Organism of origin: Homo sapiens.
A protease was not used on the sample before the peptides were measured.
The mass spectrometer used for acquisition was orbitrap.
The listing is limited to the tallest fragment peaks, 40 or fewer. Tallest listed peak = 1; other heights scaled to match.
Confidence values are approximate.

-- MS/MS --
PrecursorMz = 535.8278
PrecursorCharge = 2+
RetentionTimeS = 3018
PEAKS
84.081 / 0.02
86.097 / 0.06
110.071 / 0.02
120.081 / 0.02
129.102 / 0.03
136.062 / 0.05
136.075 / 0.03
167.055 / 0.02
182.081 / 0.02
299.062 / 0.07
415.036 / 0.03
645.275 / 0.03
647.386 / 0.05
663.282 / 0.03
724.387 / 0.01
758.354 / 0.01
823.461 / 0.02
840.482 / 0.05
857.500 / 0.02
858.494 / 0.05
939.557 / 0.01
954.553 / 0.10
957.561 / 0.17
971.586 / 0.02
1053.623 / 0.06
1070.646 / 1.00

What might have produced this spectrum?
* VPARPYRVL [99%]

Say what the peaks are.
* 1070.646 = precursor
* 954.553 = y8-NH3
* 86.097 = Imm-L/I
* 647.386 = y5
* 840.482 = b7
* 136.075 = Imm-Y
* 823.461 = b7-NH3
* 971.586 = y8
* 857.500 = y7-NH3
* 939.557 = b8